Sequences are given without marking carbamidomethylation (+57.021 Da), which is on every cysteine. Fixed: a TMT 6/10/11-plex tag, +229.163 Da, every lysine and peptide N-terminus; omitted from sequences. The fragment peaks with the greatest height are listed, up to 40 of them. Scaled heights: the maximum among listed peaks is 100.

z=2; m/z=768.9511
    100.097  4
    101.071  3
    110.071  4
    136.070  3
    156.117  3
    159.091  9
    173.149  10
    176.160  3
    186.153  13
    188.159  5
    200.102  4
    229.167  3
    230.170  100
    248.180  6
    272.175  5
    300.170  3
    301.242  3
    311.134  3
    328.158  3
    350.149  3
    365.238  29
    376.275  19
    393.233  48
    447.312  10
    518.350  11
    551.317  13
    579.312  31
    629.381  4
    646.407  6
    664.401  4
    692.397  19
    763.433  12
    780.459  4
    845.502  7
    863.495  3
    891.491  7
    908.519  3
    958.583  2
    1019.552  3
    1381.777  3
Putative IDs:
- YWLAQQAAK - secure
Modified residues: only the fixed ones | Chemical formula: C67[13C]8H115N15[15N]2O17 | Theoretical neutral mass: 1535.8866 Da | Share of listed intensity explained: 83% | Backbone bonds with an ion: 8 of 8 | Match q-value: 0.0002 | From protein: Large ribosomal subunit protein bL9m (MRPL9, Q9BYD2) | Position in protein: 250-258 | Taxon: Homo sapiens | Observed mass: 1535.888 Da
Annotation: 101.071 imm(Q), 159.091 imm(W), 200.102 int AQ, 230.170 tag ion, 272.175 int WL-CO, 300.170 int WL, 328.158 int AQQ, 365.238 a1, 376.275 y1, 393.233 b1, 447.312 y2, 518.350 y3, 551.317 a2, 579.312 b2, 629.381 y4-NH3, 646.407 y4, 664.401 a3, 692.397 b3, 763.433 b4, 845.502 y6, 863.495 a5, 891.491 b5, 958.583 y7, 1019.552 b6

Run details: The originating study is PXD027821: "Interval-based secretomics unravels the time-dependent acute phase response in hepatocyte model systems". The sample was prepared from Homo sapiens. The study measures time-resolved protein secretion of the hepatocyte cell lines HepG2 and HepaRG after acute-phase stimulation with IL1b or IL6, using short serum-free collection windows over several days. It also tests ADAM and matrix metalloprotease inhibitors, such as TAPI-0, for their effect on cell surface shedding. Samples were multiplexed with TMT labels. Sample conditions: material: secretome (cell culture supernatant). enzyme=trypsin. Tandem mass spectra were obtained on Q Exactive.